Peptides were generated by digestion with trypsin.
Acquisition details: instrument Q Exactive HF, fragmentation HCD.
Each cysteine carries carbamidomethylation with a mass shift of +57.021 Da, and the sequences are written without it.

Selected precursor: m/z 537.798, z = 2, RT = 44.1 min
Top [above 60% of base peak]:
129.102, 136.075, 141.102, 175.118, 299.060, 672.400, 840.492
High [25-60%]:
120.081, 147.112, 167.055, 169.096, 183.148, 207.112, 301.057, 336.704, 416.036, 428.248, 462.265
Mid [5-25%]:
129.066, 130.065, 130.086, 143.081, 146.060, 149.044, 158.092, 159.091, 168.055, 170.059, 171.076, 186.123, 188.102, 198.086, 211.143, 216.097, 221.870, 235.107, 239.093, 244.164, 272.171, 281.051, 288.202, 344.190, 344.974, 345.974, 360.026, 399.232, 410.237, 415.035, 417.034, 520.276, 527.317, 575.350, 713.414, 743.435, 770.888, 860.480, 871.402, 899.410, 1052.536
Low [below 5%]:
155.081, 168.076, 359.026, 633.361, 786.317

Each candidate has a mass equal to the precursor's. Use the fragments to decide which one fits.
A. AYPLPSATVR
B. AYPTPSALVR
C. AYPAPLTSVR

C - AYPAPLTSVR. The matched b and y ions number 4 for A, 4 for B and 8 for C.

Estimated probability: 0.99
Labelled peaks: 175.118 -> y1 | 462.265 -> y4 | 575.350 -> y5 | 672.400 -> y6 | 336.704 -> y6²⁺ | 743.435 -> y7 | 840.492 -> y8 | 235.107 -> b2 | 158.092 -> y1-NH3 | 344.190 -> y3-NH3 | 207.112 -> a2 | 136.075 -> Imm-Y